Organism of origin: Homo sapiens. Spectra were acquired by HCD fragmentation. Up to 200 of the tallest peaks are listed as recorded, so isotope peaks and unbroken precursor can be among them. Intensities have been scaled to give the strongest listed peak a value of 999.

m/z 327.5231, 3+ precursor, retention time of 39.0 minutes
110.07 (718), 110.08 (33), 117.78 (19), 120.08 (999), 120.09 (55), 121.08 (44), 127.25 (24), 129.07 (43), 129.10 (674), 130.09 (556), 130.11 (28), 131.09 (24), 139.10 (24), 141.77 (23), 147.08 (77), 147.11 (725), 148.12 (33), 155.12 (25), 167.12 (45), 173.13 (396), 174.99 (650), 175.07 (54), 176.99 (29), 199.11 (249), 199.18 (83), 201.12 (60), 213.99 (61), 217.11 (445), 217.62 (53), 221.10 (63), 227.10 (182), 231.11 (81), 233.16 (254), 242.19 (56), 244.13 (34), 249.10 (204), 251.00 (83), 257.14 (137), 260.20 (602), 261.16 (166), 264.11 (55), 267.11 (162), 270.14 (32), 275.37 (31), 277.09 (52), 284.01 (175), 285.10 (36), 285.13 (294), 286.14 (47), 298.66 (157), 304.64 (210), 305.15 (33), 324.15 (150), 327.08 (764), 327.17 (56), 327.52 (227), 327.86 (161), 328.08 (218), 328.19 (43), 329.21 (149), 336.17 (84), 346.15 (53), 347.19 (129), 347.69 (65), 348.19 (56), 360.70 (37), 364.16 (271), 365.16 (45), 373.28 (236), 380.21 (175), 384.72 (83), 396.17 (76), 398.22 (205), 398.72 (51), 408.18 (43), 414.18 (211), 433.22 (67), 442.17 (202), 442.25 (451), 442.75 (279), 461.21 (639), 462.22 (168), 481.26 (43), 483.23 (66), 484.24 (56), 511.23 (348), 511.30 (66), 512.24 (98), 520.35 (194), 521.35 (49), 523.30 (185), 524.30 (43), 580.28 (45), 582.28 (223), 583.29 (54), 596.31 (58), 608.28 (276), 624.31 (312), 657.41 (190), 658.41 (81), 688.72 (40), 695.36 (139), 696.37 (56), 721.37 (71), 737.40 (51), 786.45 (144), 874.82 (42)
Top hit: PPEHFILK (confidence 99%)
PTMs: none; Intensity explained: 66%; Bonds covered: 7 of 7; Protein: Arginase-2, mitochondrial (ARG2, P78540); Measured neutral mass: 979.547 Da; Order not shown by the fragments: none
Assigned peaks: 147.11 = y1+, 260.20 = y2+, 373.28 = y3+, 520.35 = y4+, 657.41 = y5+, 329.21 = y5++, 786.45 = y6+, 442.25 = y7++, 324.15 = b3+, 461.21 = b4+, 231.11 = b4++, 608.28 = b5+, 304.64 = b5++, 721.37 = b6+, 129.10 = y1-H2O+, 130.09 = y1-NH3+, 242.19 = y2-H2O+, 384.72 = y6-H2O++, 167.12 = a2+, 433.22 = a4+, 327.52 = precursor+++, 199.11 = int PE-CO, 227.10 = int PE, 233.16 = int FI-CO, 249.10 = int EH-H2O, 257.14 = int HF-CO, 261.16 = int FI, 267.11 = int EH, 285.13 = int HF, 346.15 = int PEH-H2O, 364.16 = int PEH, 396.17 = int EHF-H2O, 398.22 = int HFI, 414.18 = int EHF, 511.23 = int PEHF, 624.31 = int PEHFI, 737.40 = int PEHFIL, 110.07 = H immonium, 120.08 = F immonium, 121.08 = F immonium M+1, 130.11 = y1-H2O+ M+1, 131.09 = y1-NH3+ M+1, 148.12 = y1+ M+1, 286.14 = int HF M+1, 305.15 = b5++ M+1, 327.86 = precursor+++ M+1, 365.16 = int PEH M+1, 442.75 = y7++ M+1, 462.22 = b4+ M+1, 512.24 = int PEHF M+1, 658.41 = y5+ M+1